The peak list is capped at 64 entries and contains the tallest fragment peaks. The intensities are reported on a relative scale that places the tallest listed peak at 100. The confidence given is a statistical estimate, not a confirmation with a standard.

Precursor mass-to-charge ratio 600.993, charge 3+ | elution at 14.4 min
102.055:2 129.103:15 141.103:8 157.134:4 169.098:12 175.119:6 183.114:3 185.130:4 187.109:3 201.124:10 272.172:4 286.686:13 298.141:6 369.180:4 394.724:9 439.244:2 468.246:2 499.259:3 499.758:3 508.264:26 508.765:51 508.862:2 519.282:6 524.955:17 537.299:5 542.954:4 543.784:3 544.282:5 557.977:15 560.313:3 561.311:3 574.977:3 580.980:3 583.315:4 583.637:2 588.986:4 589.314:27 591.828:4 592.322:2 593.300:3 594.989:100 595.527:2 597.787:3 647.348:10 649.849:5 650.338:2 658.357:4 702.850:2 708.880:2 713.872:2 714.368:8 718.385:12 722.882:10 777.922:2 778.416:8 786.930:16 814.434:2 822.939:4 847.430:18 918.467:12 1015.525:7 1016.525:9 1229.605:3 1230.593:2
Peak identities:
102.055 → a(1)
175.119 → y(1)
201.124 → a(2)
286.686 → y(5)++
394.724 → y(7)++
468.246 → b(4)-H2O
524.955 → y(13)+++
537.299 → y(9)++
557.977 → y(14)+++
593.300 → y(10)-NH3++
594.989 → precursor-H2O+++
649.849 → y(11)-NH3++
658.357 → y(11)++
713.872 → y(12)-H2O++
714.368 → y(12)-NH3++
722.882 → y(12)++
777.922 → y(13)-H2O++
778.416 → b(13)++
786.930 → y(13)++
1229.605 → b(10)
Suggested sequence: EVKELERESEGLRAR (0.99)
Chemical formula: C74H129N25O27
Monoisotopic mass: 1799.9490 Da
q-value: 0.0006
Source protein: Alanine--tRNA ligase (alaS, A0A1M6ID53)
Residues: 738-752

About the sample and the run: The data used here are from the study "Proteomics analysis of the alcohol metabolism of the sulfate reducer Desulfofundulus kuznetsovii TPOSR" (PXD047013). In terms of species, the sample is from Desulfofundulus sp. TPOSR. Experimental condition: strain: TPOSR (DSM 110707); genome: GCF_011393055.1; material: cells; treatment: lactate (20 mM) as electron donor; time: mid-exponential phase. The digest was prepared with trypsin. Spectra were acquired by HCD fragmentation; the instrument was Orbitrap Exploris 480.